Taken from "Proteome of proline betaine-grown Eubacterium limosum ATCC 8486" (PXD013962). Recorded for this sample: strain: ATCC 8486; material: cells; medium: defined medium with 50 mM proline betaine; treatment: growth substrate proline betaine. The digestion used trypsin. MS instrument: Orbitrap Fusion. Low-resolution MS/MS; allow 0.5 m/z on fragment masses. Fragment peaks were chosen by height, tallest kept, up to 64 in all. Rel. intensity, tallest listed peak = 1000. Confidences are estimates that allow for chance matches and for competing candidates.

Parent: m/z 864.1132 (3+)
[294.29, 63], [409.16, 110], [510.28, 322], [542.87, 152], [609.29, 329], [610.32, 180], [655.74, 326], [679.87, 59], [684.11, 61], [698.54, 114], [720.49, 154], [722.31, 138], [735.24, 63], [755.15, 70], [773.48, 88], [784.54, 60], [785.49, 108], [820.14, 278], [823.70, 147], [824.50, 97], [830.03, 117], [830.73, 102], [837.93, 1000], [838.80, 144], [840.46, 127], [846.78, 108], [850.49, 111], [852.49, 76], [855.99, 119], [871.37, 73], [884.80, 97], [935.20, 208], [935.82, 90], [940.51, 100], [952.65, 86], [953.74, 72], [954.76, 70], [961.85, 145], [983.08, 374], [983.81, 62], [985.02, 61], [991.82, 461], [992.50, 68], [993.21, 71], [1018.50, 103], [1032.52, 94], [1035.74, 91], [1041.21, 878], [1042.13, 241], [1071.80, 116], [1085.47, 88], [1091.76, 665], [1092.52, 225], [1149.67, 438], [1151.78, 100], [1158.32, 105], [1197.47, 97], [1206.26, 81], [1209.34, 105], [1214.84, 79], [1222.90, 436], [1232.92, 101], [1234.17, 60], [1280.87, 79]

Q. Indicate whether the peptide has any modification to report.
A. Modifications to report: none.

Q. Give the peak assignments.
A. {"294.29": "y2 +FK", "409.16": "y3 +D", "510.28": "y4 +T", "609.29": "y5 +V", "722.31": "y6 +I", "952.65": "y8 +ET", "1151.78": "y10 +QA", "1280.87": "y11 +E", "542.87": "b11^2+", "1197.47": "b12 +I", "655.74": "b13^2+ +L", "720.49": "b14^2+ +E", "784.54": "b15^2+ +Q", "820.14": "b16^2+ +A", "884.80": "b17^2+ +E", "935.20": "b18^2+ +T", "991.82": "b19^2+ +I", "1041.21": "b20^2+ +V", "1091.76": "b21^2+ +T", "1222.90": "b23^2+ +DF"}

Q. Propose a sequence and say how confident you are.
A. DGGLNKEDIAAILEQAETIVTDFK
Assignment confidence: 99%
Other candidates: none close

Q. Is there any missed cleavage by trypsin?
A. Missed sites: 1, after K6.